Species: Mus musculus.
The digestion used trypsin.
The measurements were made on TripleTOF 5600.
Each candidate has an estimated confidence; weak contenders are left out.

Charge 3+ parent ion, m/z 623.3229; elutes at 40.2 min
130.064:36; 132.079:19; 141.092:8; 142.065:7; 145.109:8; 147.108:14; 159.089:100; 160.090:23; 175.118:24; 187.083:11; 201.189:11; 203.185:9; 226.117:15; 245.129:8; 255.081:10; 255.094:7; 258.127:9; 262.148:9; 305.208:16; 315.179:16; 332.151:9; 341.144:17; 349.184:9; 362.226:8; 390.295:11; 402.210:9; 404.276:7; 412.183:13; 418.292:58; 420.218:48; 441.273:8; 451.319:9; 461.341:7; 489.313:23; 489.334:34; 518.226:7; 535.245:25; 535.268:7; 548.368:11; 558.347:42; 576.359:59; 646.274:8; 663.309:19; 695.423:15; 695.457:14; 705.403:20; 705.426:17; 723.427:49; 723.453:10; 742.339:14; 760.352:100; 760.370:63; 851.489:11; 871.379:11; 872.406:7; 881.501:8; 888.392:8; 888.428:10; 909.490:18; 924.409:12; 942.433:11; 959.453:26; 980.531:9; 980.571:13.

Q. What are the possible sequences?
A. [iTRAQ8plex]-LASFWAQPQDASSR - very high, 99%

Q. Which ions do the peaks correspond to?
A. 159.089 = immonium W; 175.118 = y1; 226.117 = QP internal; 245.129 = y2-NH3; 262.148 = y2; 332.151 = y6^2+; 341.144 = PQD internal; 349.184 = y3; 390.295 = a1; 402.210 = y4-H2O; 412.183 = PQDA internal; 418.292 = b1; 420.218 = y4; 461.341 = a2; 489.334 = b2; 518.226 = y5-NH3; 535.245 = y5; 548.368 = a3; 558.347 = b3-H2O; 576.359 = b3; 646.274 = y6-NH3; 663.309 = y6; 705.426 = b4-H2O; 723.427 = b4; 742.339 = y7-H2O; 760.352 = y7; 871.379 = y8-NH3; 888.428 = y8; 942.433 = y9-NH3; 959.453 = y9

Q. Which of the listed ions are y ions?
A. y1, y2, y3, y4, y5, y6, y7, y8 and y9.

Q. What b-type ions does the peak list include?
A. b1, b2, b3 and b4.